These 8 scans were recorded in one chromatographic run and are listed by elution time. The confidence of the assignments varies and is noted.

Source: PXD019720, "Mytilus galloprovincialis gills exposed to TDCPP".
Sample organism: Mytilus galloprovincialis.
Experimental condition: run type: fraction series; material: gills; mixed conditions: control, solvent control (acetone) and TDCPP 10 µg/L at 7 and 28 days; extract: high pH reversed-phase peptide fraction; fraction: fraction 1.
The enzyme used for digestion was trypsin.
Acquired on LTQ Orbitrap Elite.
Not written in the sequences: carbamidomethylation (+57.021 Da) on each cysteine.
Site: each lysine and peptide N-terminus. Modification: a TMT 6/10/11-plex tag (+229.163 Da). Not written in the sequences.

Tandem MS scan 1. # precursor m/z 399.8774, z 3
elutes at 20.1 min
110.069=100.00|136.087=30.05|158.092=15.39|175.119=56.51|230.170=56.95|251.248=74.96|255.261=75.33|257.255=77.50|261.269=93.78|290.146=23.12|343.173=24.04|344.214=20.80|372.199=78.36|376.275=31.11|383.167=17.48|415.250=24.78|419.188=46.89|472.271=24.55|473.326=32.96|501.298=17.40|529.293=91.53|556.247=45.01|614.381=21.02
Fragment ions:
- 175.119: y1
- 290.146: y2
- 419.188: y3
- 556.247: y4
- 344.214: b1
- 415.250: b2
- 472.271: b3
- 529.293: b4
- 158.092: y1-NH3
- 501.298: a4
- 110.069: imm. H
- 230.170: tag ion
Sequences that fit:
#1 NAGGIHEDR (confidence 99%)

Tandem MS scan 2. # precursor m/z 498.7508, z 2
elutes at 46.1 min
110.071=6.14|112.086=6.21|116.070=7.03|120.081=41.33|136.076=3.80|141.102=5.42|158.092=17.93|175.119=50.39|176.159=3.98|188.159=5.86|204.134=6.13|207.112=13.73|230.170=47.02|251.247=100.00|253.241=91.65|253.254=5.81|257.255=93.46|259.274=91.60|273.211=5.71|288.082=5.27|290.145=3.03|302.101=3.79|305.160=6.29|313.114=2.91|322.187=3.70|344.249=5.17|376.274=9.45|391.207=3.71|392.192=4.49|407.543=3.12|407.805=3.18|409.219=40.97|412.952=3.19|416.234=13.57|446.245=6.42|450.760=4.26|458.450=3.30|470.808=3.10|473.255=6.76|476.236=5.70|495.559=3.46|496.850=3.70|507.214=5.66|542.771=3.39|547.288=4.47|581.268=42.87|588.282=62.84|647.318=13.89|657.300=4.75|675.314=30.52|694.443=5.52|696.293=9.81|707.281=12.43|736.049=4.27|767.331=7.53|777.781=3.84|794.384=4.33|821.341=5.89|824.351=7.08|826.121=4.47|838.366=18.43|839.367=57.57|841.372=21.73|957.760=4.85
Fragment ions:
- 175.119: y1
- 322.187: y2
- 409.219: y3
- 581.268: y5
- 696.293: y6
- 416.234: b2
- 473.255: b3
- 588.282: b4
- 675.314: b5
- 158.092: y1-NH3
- 305.160: y2-NH3
- 391.207: y3-H2O
- 392.192: y3-NH3
- 507.214: y4-NH3
- 657.300: b5-H2O
- 273.211: a1
- 647.318: a5
- 288.082: internal DGD
- 112.086: imm. R-NH3
- 120.081: imm. F
- 230.170: tag ion
Sequences that fit:
#1 ADGDSFR (confidence 98%)

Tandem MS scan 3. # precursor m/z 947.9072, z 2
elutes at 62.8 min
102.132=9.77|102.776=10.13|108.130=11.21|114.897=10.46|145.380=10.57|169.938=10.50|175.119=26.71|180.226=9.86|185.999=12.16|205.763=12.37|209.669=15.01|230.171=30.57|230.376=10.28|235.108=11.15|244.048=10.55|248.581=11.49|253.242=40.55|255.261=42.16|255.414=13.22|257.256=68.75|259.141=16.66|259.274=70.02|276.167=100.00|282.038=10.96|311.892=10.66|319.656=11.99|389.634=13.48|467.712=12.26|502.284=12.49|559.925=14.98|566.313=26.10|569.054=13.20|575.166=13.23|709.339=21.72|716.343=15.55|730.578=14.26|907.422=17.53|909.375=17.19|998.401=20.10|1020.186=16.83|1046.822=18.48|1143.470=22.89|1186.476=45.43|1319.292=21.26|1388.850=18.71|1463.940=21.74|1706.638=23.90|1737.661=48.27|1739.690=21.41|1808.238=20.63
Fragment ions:
- 175.119: y1
- 276.167: y2
- 1186.476: y10
- 709.339: b4
- 998.401: b6
- 259.141: y2-NH3
- 566.313: a3
- 230.171: tag ion
Sequences that fit:
#1 SNYDCESGYQADTR (confidence 90%)

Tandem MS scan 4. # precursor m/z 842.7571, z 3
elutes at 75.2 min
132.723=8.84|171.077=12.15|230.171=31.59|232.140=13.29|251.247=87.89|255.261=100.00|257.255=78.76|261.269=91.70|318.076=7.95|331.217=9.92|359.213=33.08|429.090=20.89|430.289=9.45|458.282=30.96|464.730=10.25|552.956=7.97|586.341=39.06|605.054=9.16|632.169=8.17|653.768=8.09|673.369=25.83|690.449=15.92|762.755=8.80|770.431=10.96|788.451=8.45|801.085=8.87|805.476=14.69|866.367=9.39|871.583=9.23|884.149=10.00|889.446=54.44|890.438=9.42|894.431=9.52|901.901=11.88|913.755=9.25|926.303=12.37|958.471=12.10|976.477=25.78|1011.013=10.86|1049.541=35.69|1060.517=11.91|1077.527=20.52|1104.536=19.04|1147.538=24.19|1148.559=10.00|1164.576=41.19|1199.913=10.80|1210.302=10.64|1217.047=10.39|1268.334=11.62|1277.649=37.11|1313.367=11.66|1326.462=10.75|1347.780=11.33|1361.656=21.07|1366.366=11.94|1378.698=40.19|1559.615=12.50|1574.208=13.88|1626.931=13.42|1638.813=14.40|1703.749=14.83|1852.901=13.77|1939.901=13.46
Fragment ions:
- 232.140: y2
- 690.449: y4
- 805.476: y5
- 1049.541: y7
- 1164.576: y8
- 1277.649: y9
- 1378.698: y10
- 359.213: b1
- 458.282: b2
- 586.341: b3
- 673.369: b4
- 889.446: b6
- 976.477: b7
- 1077.527: b8
- 1148.559: b9
- 788.451: y5-NH3
- 1147.538: y8-NH3
- 958.471: b7-H2O
- 331.217: a1
- 430.289: a2
- 230.171: tag ion
Sequences that fit:
#1 EVQSTDSTATIDDEDTKGR (confidence 99%)

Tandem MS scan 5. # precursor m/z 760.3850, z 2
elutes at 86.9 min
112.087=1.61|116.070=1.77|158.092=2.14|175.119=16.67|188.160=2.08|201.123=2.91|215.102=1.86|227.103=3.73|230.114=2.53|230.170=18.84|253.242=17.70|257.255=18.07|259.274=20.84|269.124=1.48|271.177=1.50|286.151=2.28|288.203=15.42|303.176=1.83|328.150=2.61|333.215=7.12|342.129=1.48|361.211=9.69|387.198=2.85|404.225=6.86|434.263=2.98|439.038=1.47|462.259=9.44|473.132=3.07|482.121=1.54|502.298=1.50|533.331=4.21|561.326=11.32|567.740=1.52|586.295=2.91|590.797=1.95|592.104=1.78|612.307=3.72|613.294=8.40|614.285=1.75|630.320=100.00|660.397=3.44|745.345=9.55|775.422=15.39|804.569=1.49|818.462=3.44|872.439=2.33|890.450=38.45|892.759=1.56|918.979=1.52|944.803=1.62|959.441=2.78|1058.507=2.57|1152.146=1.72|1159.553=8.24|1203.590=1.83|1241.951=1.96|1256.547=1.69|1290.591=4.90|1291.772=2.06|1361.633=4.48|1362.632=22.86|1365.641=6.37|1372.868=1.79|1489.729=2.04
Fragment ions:
- 175.119: y1
- 303.176: y2
- 404.225: y3
- 630.320: y5
- 745.345: y6
- 959.441: y8
- 1058.507: y9
- 1159.553: y10
- 361.211: b1
- 462.259: b2
- 561.326: b3
- 660.397: b4
- 775.422: b5
- 890.450: b6
- 158.092: y1-NH3
- 286.151: y2-NH3
- 387.198: y3-NH3
- 612.307: y5-H2O
- 613.294: y5-NH3
- 872.439: b6-H2O
- 333.215: a1
- 434.263: a2
- 533.331: a3
- 201.123: internal TV
- 215.102: internal VD
- 227.103: internal PE
- 230.114: internal TQ
- 328.150: internal PET
- 342.129: internal DPE
- 112.087: imm. R-NH3
- 230.170: tag ion
Sequences that fit:
#1 MTVVDDPETQR (confidence 99%)

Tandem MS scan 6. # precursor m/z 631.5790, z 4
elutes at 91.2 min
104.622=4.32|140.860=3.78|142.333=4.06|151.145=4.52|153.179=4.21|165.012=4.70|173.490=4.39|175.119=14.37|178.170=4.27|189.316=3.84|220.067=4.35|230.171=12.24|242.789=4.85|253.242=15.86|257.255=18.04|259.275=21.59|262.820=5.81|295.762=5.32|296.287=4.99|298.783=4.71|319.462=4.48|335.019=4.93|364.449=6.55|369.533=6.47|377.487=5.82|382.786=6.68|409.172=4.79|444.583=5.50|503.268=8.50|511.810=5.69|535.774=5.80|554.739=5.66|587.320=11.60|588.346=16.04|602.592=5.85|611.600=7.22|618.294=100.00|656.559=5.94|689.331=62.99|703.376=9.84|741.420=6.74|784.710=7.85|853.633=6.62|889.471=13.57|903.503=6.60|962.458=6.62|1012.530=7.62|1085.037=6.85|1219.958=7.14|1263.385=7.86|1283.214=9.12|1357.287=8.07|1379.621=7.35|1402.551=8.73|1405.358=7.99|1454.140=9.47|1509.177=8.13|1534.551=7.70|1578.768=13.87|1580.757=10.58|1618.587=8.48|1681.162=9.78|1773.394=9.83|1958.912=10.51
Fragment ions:
- 175.119: y1
- 588.346: y5
- 703.376: y6
- 889.471: y8
- 503.268: b3
- 618.294: b4
- 689.331: b5
- 230.171: tag ion
Sequences that fit:
#1 DSADAVSTDKGESVDAQTLR (confidence 90%)

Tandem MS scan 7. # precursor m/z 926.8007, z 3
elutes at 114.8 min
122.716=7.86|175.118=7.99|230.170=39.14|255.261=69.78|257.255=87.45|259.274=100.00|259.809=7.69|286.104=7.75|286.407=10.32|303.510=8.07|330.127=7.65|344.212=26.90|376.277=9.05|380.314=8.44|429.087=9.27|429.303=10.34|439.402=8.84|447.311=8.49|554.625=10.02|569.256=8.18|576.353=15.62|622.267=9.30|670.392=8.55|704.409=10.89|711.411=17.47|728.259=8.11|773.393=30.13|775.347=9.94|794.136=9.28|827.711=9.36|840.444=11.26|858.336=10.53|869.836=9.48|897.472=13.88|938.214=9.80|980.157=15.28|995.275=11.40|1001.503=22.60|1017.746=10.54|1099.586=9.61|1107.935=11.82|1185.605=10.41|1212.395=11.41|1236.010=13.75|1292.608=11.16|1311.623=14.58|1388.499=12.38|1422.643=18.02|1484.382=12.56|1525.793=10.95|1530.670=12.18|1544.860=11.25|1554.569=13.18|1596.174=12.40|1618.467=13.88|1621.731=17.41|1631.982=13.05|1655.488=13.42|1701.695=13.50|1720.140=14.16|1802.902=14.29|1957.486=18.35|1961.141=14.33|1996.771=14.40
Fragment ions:
- 376.277: y1
- 447.311: y2
- 576.353: y3
- 704.409: y4
- 1292.608: y9
- 344.212: b1
- 773.393: b5
- 1001.503: b7
- 429.303: a2
- 230.170: tag ion
Sequences that fit:
#1 NLNSDLDSLRESNEEEQEAK (confidence 90%)

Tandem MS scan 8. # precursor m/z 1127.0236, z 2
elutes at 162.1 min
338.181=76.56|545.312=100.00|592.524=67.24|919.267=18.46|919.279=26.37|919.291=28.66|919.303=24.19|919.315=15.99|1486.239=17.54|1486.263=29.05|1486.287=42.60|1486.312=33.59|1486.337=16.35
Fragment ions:
- 338.181: y2
- 545.312: b3
Sequences that fit:
#1 SLDPDDPEIPFTEDDYR (confidence 60%)